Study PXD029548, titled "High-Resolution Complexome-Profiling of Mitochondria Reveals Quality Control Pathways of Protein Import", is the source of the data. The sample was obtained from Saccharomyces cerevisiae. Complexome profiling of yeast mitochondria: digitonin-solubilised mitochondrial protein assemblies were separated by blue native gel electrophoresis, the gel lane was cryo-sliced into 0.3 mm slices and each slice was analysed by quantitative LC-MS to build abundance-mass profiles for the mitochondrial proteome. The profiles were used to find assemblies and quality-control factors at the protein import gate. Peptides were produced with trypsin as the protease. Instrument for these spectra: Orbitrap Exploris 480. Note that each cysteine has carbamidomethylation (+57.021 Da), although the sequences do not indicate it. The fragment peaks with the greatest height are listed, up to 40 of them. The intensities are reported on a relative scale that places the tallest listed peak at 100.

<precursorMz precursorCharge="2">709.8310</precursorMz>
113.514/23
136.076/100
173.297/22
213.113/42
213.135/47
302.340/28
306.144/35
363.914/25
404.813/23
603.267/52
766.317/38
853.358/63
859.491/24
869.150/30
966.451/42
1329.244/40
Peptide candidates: {"AAYFLSYGPCGGR": "probable, 90%"}
Formula: C64H91N17O18S | Monoisotopic mass: 1417.6449 Da | Precursor error: +1.8 ppm | Share of listed intensity explained: 52% | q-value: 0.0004 | Protein: Maintenance of telomere capping protein 3, mitochondrial (MTC3, P53077) | Species: Saccharomyces cerevisiae
Ion assignments:
113.514/23 "?"
136.076/100 "imm(Y)"
173.297/22 "?"
213.113/42 "?"
213.135/47 "?"
302.340/28 "?"
306.144/35 "b(3)"
363.914/25 "?"
404.813/23 "?"
603.267/52 "y(6)"
766.317/38 "y(7)"
853.358/63 "y(8)"
859.491/24 "?"
869.150/30 "?"
966.451/42 "y(9)"
1329.244/40 "?"